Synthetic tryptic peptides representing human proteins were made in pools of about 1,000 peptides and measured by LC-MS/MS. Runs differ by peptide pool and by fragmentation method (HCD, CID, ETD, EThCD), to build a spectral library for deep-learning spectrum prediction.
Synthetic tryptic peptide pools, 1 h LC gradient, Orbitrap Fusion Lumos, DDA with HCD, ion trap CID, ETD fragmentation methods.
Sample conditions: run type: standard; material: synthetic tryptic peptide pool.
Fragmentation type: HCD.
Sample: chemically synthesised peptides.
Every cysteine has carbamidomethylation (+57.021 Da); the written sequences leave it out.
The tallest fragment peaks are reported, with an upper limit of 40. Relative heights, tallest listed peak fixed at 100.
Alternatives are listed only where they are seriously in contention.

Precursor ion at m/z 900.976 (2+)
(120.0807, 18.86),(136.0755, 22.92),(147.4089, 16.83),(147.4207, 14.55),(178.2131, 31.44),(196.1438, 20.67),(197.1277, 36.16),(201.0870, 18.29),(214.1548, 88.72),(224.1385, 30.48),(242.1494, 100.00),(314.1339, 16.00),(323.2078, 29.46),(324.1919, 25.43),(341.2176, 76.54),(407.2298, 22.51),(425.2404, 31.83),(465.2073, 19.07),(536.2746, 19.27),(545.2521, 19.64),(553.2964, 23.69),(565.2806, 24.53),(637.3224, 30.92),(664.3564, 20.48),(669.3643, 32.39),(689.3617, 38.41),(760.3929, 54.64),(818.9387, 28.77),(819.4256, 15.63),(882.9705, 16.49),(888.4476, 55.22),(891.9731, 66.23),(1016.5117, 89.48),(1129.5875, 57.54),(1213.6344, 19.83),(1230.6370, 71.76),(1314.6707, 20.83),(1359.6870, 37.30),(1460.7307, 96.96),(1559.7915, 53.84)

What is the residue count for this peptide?
Residue count: 17.

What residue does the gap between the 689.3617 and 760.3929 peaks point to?
The spacing comes out at 71.0312. That corresponds to alanine (A), residue mass 71.0371.

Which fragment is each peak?
  689.3617 y7
  760.3929 y8 +A
  888.4476 y9 +Q
  1016.5117 y10 +Q
  1129.5875 y11 +L
  1230.6370 y12 +T
  1359.6870 y13 +E
  1460.7307 y14 +T
  1559.7915 y15 +V
  242.1494 b2 +QL
  341.2176 b3 +V
  1213.6344 y12-NH3
  224.1385 b2-H2O
  323.2078 b3-H2O
  324.1919 b3-NH3
  425.2404 b4-NH3
  553.2964 b5-H2O
  669.3643 b12-H2O++
  818.9387 b15-H2O++
  819.4256 b15-NH3++
  214.1548 a2
  891.9731 precursor-H2O++
  201.0870 AE internal

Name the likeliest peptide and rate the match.
#1 QLVTETLQQASRVAEAG	99%

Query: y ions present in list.
y7, y8, y9, y10, y11, y12, y13, y14 and y15.

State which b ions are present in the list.
b2 and b3.

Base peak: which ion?
It is b2 at m/z 242.1494: the first 2 residues (QL), charge 1+.

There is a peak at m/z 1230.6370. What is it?
m/z 1230.6370 represents y12, namely the last 12 residues (TLQQASRVAEAG), charge 1+.